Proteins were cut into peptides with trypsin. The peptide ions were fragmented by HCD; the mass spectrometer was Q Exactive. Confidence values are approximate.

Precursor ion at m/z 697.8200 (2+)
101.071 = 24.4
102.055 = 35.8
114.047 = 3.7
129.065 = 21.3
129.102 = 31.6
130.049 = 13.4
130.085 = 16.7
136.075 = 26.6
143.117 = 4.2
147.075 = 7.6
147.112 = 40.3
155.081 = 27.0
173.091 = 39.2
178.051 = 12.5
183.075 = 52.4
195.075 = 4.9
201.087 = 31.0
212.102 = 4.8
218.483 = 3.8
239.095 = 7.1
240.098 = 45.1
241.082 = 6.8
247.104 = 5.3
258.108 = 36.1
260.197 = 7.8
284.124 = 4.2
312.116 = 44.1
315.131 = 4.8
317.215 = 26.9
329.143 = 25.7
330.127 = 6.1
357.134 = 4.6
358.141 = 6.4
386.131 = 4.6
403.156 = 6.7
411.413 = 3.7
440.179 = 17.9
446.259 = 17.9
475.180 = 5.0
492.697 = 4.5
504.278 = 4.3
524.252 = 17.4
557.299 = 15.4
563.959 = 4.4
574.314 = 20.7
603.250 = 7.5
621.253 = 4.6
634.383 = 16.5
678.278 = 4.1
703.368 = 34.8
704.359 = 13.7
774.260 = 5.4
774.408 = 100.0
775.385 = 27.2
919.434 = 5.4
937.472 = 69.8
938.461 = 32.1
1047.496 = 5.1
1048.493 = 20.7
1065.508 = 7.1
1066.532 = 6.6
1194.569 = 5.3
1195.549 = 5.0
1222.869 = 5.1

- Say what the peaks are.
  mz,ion
101.071,immonium Q
102.055,a1
129.102,y1-H2O
130.085,y1-NH3
136.075,immonium Y
147.112,y1
173.091,a2
183.075,b2-H2O
201.087,b2
240.098,internal EQ-H2O
258.108,internal EQ
260.197,y2
312.116,b3-H2O
315.131,internal QEG
317.215,y3
329.143,internal AEQ
330.127,b3
440.179,b4-H2O
446.259,y4
524.252,y9-H2O 2+
557.299,y5-NH3
574.314,y5
603.250,b5-H2O
621.253,b5
703.368,y6
774.408,y7
919.434,y8-H2O
937.472,y8
1047.496,y9-H2O
1048.493,y9-NH3
1065.508,y9
1194.569,y10

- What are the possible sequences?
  {"EAEQYAEQEGIK": "90%"}